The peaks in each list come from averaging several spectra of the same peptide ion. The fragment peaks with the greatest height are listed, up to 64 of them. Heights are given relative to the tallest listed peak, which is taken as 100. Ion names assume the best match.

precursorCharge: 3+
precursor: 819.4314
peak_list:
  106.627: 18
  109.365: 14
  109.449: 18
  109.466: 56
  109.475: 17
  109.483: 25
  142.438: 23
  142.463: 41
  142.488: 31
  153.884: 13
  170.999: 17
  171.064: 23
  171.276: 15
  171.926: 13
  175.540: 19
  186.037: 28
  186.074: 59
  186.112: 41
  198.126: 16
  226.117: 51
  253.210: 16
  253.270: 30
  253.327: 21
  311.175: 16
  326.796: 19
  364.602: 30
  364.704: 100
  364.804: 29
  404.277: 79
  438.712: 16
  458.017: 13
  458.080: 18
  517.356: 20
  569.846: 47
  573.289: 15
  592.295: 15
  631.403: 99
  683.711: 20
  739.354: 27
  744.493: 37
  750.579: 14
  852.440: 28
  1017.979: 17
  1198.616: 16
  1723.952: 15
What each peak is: y5 (592.30); y6 +F (739.35); y7 +I (852.44); b1 +[+304.2054]-V (404.28); b2 +L (517.36); b3 +N (631.40); b4 +I (744.49); y17-H2O 2+ (1017.98)
Likeliest peptide: [+304.2054]-VLNIFEEETPQIFSLC[+57.0215]GR
Conf.: 90%
Molecular formula: C103[13C]7H174N27[15N]O33S
Cleavages seen: 7 of 17

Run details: This sample is of Arabidopsis thaliana origin. Spectra were acquired by HCD fragmentation.